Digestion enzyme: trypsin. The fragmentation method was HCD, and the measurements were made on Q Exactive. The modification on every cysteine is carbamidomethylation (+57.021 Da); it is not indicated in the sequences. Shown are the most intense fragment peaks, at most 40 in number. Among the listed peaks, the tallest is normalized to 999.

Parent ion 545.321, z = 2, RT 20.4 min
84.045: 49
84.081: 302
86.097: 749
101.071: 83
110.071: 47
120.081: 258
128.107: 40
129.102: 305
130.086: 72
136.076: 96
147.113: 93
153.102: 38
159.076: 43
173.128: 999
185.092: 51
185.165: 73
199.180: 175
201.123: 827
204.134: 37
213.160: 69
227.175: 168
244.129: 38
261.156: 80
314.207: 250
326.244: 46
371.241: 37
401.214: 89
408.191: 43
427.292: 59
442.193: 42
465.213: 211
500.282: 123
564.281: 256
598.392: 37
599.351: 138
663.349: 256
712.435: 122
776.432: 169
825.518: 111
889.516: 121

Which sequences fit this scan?
TVILVVGM(ox)NK [very strong]

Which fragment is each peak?
173.128  a2
201.123  b2
86.097  imm L/I
129.102  y1-H2O
84.081  imm K-NH3
564.281  y5
663.349  y6
314.207  b3
465.213  y4
199.180  int(IL-CO)
776.432  y7
227.175  int(IL)
599.351  y6-CH4SO
500.282  y5-CH4SO
712.435  y7-CH4SO
889.516  y8
825.518  y8-CH4SO
147.113  y1
401.214  y4-CH4SO
261.156  y2
185.165  int(VI-CO)
130.086  y1-NH3
213.160  int(VI)
427.292  b4
326.244  int(VIL)
408.191  y3
244.129  y2-NH3

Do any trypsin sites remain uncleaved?
None were missed.

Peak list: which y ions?
y1, y2, y3, y4, y5, y6, y7 and y8.